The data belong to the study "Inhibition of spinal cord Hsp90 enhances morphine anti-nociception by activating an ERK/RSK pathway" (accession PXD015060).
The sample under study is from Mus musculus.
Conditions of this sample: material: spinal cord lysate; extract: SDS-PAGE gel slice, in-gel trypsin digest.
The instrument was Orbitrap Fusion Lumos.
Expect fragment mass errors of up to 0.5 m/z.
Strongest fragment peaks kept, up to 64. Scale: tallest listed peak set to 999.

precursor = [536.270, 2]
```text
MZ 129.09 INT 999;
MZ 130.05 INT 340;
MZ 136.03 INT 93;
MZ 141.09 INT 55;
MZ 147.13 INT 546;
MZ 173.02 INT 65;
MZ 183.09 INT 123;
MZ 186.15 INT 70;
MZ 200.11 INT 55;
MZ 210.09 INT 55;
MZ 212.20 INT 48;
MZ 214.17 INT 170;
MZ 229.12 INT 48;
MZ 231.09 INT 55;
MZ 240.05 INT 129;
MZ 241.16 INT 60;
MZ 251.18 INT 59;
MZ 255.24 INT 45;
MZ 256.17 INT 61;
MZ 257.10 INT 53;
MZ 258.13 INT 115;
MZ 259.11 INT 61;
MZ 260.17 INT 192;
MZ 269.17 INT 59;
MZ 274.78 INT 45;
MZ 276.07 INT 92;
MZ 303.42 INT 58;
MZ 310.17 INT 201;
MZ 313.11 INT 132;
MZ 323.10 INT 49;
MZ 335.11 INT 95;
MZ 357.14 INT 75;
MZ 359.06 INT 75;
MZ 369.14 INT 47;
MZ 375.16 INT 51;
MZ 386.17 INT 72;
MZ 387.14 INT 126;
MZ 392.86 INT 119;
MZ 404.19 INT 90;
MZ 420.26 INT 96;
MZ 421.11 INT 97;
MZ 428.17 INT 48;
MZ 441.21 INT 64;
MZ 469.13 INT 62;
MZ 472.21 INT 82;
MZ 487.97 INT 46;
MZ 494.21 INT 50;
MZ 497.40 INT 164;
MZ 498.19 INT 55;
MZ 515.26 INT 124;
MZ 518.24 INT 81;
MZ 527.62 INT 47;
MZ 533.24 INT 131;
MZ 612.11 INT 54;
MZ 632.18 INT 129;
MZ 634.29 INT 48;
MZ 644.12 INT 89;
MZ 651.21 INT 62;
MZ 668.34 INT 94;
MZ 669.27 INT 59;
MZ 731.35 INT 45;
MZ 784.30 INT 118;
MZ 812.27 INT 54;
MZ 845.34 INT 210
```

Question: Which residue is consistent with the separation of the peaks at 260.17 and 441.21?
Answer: Gap: 181.04 | Match: threonine (T) with phosphorylation | Residue mass: 181.01

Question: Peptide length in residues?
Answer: Peptide length = 8 residues.

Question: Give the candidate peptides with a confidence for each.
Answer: QFQRAT[Phospho]LK
Assignment confidence: 0.99

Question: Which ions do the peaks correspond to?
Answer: 147.13 = y(1); 260.17 = y(2); 441.21 = y(3); 668.34 = y(5); 472.21 = y(7)(2+); 276.07 = b(2); 404.19 = b(3); 812.27 = b(6); 129.09 = y(1)-18; 494.21 = y(4)-18; 258.13 = b(2)-18; 386.17 = b(3)-18; 387.14 = b(3)-17; 784.30 = a(6)